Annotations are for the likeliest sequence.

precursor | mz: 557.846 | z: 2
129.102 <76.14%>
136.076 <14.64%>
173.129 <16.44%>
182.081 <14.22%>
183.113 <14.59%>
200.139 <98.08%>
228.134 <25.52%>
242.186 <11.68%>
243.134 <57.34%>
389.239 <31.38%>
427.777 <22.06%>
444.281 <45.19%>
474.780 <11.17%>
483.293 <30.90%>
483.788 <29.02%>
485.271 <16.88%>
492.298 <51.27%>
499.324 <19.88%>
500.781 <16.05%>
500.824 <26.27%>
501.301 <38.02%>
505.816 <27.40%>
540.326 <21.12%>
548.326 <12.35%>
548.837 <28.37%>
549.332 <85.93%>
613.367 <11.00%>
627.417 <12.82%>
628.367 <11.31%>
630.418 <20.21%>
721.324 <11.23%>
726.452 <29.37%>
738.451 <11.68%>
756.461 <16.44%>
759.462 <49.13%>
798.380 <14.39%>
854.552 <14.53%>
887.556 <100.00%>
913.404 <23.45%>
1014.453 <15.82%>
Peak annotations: 389.239 y3; 630.418 y5; 759.462 y6; 887.556 y7; 444.281 y7(2+); 500.824 y8(2+); 228.134 b2; 485.271 b4; 613.367 b5; 726.452 b6; 854.552 b7; 427.777 b7(2+); 492.298 b8(2+); 243.134 y2-H2O; 483.293 b8-H2O(2+); 483.788 b8-NH3(2+); 200.139 a2; 548.837 prec-H2O(2+); 549.332 prec-NH3(2+); 242.186 int. LK; 499.324 int. LKEK
Top hit: NLKEKIKEL
Confidence: 0.99
Backbone bonds with an ion: 8 of 8
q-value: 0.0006
Protein: Lysine-specific histone demethylase 1A (KDM1A, O60341)
Taxon: Homo sapiens

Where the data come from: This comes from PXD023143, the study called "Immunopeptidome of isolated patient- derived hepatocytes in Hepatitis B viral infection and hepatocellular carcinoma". The sample originates from Homo sapiens. Experimental condition: extract: HLA-I bound peptides (immunoprecipitation). Enzyme field: none; sample not digested. How were the spectra acquired? On Orbitrap Fusion Lumos, using HCD.